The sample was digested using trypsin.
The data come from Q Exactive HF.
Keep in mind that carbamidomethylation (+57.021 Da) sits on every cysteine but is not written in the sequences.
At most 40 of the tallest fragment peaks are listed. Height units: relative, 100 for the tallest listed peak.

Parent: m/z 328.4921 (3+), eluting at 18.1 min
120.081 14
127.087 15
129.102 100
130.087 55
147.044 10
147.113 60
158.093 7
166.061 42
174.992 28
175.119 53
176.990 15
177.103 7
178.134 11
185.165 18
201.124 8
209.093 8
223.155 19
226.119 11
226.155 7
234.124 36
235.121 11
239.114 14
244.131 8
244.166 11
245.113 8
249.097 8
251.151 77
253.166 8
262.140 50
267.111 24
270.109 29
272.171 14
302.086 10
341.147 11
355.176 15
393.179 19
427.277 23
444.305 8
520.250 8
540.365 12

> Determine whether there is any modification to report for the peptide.
No modification to report.

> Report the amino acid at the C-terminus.
K, lysine.

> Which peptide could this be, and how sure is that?
IHPGDAMDK
Reliability: firm

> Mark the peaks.
147.113,y1
262.140,y2
393.179,y3
251.151,b2
520.250,b5
129.102,y1-H2O
130.087,y1-NH3
244.131,y2-H2O
245.113,y2-NH3
223.155,a2
270.109,internal-PGD
341.147,internal-PGDA

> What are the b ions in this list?
b2 and b5.

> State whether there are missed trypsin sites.
There are none.

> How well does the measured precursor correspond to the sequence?
Calc. m/z 328.4920, error +0.3 ppm.

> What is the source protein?
Glutamine synthetase (glnA, B4EZI4, Proteus mirabilis), residues 387 to 395.